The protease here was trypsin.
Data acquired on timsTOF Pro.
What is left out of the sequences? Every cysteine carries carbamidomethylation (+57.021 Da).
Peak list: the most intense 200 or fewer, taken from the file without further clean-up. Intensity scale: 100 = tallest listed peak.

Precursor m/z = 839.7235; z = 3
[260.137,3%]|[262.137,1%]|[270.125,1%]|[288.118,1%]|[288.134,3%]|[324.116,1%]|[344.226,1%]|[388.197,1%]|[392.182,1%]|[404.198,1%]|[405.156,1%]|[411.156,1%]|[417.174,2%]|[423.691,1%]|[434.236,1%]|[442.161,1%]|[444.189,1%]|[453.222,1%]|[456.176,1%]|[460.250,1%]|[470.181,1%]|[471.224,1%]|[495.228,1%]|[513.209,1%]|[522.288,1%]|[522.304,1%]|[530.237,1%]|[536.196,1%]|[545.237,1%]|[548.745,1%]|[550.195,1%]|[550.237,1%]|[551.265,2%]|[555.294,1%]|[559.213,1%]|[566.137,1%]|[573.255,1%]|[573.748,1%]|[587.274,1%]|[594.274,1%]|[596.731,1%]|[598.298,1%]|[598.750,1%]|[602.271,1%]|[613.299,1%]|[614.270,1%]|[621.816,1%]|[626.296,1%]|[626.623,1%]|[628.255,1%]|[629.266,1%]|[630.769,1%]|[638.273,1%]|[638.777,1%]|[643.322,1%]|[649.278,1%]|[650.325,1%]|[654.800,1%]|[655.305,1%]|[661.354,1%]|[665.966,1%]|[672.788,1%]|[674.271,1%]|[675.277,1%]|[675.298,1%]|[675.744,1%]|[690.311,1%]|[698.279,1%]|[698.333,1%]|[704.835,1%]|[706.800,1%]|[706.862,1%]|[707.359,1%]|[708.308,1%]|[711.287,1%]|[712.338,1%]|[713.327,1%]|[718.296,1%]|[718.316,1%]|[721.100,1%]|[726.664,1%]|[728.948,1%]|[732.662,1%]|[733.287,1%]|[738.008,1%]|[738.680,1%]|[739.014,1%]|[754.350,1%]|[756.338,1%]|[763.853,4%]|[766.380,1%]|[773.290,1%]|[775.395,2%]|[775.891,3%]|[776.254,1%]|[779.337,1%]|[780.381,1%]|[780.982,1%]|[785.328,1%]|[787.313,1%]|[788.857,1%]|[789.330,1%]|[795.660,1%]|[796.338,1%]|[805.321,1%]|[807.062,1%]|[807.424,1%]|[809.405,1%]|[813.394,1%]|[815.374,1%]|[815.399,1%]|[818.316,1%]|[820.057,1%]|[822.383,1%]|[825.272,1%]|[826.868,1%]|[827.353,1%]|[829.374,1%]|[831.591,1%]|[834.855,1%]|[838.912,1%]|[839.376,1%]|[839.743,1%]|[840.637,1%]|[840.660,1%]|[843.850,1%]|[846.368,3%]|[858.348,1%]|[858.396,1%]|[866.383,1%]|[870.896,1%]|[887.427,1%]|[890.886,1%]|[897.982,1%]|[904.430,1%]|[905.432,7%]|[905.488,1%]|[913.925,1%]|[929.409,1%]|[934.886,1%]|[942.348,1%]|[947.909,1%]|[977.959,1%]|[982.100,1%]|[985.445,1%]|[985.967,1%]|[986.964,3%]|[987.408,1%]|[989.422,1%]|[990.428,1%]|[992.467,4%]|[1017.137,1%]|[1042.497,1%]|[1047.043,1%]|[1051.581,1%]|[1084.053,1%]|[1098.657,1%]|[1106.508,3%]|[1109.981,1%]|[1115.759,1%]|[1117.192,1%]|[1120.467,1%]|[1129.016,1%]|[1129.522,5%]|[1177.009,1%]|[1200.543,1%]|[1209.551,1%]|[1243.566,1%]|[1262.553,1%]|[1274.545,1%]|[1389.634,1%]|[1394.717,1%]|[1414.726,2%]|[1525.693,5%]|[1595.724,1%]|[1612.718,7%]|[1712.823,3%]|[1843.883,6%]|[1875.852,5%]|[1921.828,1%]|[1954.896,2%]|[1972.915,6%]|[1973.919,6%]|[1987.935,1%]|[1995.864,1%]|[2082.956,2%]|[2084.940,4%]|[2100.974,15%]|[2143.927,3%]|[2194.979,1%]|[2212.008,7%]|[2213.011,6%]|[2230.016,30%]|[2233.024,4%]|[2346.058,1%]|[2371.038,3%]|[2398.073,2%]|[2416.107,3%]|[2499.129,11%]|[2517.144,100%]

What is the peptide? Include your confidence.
{"TWEQEMYHGLIHSPGNDFIDK": "almost certain, 99%"}

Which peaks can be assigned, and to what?
* 260.137 = a2
* 262.137 = y2
* 270.125 = b2-H2O
* 288.134 = b2
* 417.174 = b3
* 444.189 = internal WEQ
* 453.222 = y8++
* 522.288 = y4
* 545.237 = b4
* 613.299 = y11-NH3++
* 621.816 = y11++
* 629.266 = b10-H2O++
* 638.273 = b10++
* 638.777 = b10++ isotope
* 674.271 = b5
* 675.277 = b5 isotope
* 706.862 = y13++
* 707.359 = y13++ isotope
* 754.350 = b12-H2O++
* 766.380 = y14-H2O++
* 775.395 = y14++
* 775.891 = y14++ isotope
* 787.313 = b6-H2O
* 805.321 = b6
* 846.368 = b14-H2O++
* 887.427 = y8-H2O
* 905.432 = y8
* 913.925 = y16-NH3++
* 977.959 = y17-H2O++
* 986.964 = y17++
* 989.422 = b17-H2O++
* 992.467 = y9
* 1042.497 = y18-NH3++
* 1106.508 = y19-H2O++
* 1129.522 = y10
* 1177.009 = b20-H2O++
* 1394.717 = y13-H2O
* 1525.693 = b12
* 1612.718 = b13
* 1712.823 = y15
* 1843.883 = y16
* 1954.896 = y17-H2O
* 1972.915 = y17
* 1973.919 = y17 isotope
* 1995.864 = b17
* 2082.956 = y18-H2O
* 2100.974 = y18
* 2212.008 = y19-H2O
* 2213.011 = y19-H2O isotope
* 2230.016 = y19
* 2371.038 = b20
* 2398.073 = y20-H2O
* 2416.107 = y20
* 2517.144 = p

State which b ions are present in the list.
b2, b3, b4, b5, b6, b10, b12, b13, b17 and b20.